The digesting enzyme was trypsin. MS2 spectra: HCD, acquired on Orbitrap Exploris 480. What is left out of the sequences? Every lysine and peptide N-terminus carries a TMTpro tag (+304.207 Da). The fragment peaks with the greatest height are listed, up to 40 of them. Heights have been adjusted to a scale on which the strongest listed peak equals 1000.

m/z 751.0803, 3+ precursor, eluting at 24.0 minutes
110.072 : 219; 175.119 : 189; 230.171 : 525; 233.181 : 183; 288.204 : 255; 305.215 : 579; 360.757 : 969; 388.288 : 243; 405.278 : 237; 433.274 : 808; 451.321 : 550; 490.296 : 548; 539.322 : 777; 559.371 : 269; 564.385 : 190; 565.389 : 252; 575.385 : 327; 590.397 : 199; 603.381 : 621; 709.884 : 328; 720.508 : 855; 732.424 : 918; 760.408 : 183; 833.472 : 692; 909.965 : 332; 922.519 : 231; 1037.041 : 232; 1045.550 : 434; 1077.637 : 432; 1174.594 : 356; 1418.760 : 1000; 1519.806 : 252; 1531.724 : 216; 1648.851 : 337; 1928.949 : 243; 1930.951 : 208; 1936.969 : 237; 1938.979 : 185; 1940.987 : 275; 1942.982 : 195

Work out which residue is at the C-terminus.
Lysine, i.e. K.

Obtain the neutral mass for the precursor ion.
2250.219 Da, where the mass equals 3 times (m/z − 1.00728).

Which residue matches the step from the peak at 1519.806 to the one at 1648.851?
The peaks are 129.045 apart, matching glutamate (E) with residue mass 129.043.

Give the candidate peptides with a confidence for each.
QGIETPEDQNDLRK
Match confidence: 99%

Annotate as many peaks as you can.
305.215 (whole tag); 360.757 (y3(2+)); 405.278 (a1); 433.274 (b1); 451.321 (y1); 490.296 (b2); 539.322 (y6(2+)); 575.385 (a3); 590.397 (y2-17); 603.381 (b3); 709.884 (y9(2+)); 720.508 (y3); 732.424 (b4); 760.408 (y10(2+)); 833.472 (b5); 1077.637 (y6); 1174.594 (b8); 1418.760 (y9); 1519.806 (y10); 1531.724 (b11); 1648.851 (y11)

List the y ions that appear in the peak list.
y1, y3, y6, y9, y10 and y11.

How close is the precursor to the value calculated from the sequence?
The expected m/z is 751.0773, making the error +4.0 ppm.

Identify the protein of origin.
Splicing factor 1 (Sf1, Q64213), residues 228 to 241.